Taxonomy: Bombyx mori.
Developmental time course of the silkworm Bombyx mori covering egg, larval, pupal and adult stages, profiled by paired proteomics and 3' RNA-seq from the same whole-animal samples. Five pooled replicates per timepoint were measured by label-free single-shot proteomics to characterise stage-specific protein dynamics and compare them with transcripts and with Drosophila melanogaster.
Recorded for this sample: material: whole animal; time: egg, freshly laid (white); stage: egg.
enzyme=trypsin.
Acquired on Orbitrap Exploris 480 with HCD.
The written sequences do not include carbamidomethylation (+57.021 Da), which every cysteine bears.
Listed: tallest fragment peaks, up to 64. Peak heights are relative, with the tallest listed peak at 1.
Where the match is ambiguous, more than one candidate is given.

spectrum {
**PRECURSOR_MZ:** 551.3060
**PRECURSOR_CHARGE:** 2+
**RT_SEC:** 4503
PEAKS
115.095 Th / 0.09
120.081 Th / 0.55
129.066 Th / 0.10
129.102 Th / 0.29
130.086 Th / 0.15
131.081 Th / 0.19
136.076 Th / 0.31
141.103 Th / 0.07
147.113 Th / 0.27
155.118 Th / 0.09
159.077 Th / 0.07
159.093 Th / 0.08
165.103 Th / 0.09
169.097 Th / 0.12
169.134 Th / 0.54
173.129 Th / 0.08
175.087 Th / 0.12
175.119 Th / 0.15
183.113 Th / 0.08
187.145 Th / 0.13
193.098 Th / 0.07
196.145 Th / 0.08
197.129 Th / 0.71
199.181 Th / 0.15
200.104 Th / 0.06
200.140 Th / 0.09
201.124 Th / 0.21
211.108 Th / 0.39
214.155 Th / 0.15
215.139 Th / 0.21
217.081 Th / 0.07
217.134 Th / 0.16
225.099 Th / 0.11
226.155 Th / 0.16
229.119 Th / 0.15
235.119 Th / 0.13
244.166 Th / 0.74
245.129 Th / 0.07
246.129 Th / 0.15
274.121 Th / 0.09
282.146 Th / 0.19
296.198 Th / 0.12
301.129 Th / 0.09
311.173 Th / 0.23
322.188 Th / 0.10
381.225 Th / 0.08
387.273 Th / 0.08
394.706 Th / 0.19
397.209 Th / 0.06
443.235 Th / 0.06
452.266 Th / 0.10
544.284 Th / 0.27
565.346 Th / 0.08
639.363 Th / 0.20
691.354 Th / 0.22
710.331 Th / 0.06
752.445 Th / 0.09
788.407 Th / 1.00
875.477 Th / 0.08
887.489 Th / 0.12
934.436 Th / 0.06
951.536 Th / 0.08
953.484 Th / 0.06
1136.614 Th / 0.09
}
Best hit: ITVPFTGNPR - 0.99
Elemental formula: C50H80N14O14
Calculated monoisotopic mass: 1100.5978 Da
Precursor mass error: -0.4 ppm
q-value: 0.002
Neutral mass: 1100.597 Da
Order not shown by the fragments: I1-T2, G7-P9
Peak annotations: 788.407 y7+ | 197.129 b2-H2O+ | 120.081 F immonium | 544.284 y5+ | 691.354 y6+ | 215.139 b2+ | 394.706 y7++ | 175.119 y1+ | 187.145 a2+ | 296.198 b3-H2O+ | 443.235 y4+